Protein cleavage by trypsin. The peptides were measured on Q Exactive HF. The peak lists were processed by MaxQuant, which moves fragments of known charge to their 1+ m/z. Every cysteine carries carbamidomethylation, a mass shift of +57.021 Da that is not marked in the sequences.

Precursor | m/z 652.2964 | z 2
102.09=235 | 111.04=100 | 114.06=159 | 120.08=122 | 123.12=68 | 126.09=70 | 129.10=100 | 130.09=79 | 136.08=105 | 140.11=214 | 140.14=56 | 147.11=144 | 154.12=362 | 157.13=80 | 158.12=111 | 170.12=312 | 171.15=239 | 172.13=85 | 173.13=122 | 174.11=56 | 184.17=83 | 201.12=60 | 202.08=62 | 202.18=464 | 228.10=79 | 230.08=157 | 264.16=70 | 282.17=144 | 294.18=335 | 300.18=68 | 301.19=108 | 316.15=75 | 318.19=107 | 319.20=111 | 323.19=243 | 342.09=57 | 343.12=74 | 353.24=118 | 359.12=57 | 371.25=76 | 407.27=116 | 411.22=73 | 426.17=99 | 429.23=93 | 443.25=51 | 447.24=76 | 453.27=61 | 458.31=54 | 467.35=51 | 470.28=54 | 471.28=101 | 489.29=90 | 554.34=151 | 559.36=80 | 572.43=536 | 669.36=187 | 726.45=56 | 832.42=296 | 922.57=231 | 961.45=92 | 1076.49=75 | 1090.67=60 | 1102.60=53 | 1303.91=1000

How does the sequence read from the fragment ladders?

Precursor at m/z 652.2964 and 2+, hence neutral mass 1302.578 Da.

Take water plus a proton (19.018) as the start and read the y series from the C-terminus:
y1 147.11: +128.09 = K
y2 294.18: +147.07 = F
y3 407.27: +113.09 = L/I
y4 554.34: +147.07 = F
y5 669.36: +115.02 = D
y6 832.42: +163.06 = Y
y8 1076.49: +244.07 = a gap that fits D + E, or M(+15.99) + P (order open)
Interval from the last y ion to the full peptide (MH+): 227.10 = residues left unassigned

Series: b; read from: N-terminus; start: a proton (1.007):
b1 114.06: +113.05 = A with the terminal +42.01
b2 228.10: +114.04 = N
b3 343.12: +115.02 = D

The complement of y 832.42 lies 129.05 from b 343.12: E

[+42.0106]-ANDEYDFLFK, calculated mass 1302.577 Da, is the peptide that was matched. The mass differences alone cannot distinguish L from I.

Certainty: confident, 99%
Labelled peaks:
y1 147.11
y2 294.18
y3 407.27
y4 554.34
y5 669.36
y6 832.42
y8 1076.49
b1 114.06
b2 228.10
b3 343.12
y1-H2O 129.10
y1-NH3 130.09
NDE internal 359.12
YDF internal 426.17
immonium F 120.08
immonium Y 136.08